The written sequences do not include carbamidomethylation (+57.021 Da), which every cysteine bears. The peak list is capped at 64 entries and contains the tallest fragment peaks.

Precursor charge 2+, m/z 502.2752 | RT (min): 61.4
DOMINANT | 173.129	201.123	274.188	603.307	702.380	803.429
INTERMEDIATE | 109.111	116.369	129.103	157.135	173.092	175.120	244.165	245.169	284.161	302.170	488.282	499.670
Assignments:
175.120 → y1 +R
274.188 → y2 +V
488.282 → y4 +VD
603.307 → y5 +D
702.380 → y6 +V
803.429 → y7 +T
201.123 → b2 +SL
302.170 → b3 +T
284.161 → b3-H2O
173.129 → a2
Match: SLTVDVDVR (0.99)
Modifications: none | Chemical formula: C42H74N12O16 | Calculated mass: 1002.5346 Da | Error: +1.3 ppm | Explained intensity: 84% | Bond coverage: 6 of 8 | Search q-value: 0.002 | Species: Ramazzottius varieornatus | Order not fixed by the main ion series: S1-L2, V6-D7

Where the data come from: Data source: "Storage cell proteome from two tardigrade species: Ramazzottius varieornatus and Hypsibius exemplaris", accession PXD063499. Species in the dataset: Ramazzottius varieornatus and Hypsibius exemplaris. Recorded for this sample: material: storage cells; treatment: starved 48 h. The digesting enzyme was trypsin. Fragmentation: HCD; instrument: Orbitrap Exploris 480.